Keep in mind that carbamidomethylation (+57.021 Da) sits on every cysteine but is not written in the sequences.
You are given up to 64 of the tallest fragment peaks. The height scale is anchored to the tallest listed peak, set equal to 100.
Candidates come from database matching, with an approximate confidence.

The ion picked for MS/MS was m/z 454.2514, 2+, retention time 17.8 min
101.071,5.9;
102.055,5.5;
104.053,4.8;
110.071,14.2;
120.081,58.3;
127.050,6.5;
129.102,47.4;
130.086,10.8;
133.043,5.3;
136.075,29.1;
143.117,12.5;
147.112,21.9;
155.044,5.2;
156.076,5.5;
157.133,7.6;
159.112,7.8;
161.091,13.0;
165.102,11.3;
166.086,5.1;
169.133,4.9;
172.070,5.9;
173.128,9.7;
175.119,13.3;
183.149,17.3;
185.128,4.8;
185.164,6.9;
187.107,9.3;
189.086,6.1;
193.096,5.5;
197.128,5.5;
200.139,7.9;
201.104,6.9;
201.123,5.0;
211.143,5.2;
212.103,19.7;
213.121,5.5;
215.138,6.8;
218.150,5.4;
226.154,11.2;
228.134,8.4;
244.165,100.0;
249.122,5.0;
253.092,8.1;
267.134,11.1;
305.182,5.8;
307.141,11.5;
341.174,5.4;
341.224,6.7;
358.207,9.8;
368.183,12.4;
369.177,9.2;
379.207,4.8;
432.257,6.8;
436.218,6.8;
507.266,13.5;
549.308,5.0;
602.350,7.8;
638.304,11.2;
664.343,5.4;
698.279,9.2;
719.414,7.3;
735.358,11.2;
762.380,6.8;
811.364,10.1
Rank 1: TSGLLMASK (90%)
Theoretical neutral mass: 906.4845 Da | Intensity explained: 17% | Bonds covered: 5 of 8 | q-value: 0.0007 | Neutral mass: 906.488 Da
Annotated peaks: immonium M (104.053) | y1-H2O (129.102) | y1-NH3 (130.086) | y1 (147.112) | a2 (161.091) | b2 (189.086) | y3 (305.182) | y4 (436.218) | y5 (549.308) | y7 (719.414)

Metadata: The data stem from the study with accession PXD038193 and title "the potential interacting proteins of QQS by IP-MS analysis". Source species: Arabidopsis thaliana. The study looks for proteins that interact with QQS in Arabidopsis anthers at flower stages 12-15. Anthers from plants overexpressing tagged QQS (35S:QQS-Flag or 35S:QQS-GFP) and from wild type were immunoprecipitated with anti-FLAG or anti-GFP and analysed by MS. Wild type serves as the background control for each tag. Experimental condition: material: anthers; time: flower stage 12-15; genotype: QQS overexpression (35S:QQS-GFP); extract: anti-GFP immunoprecipitation. Protein digestion was performed with trypsin. Acquisition details: instrument LTQ, fragmentation HCD.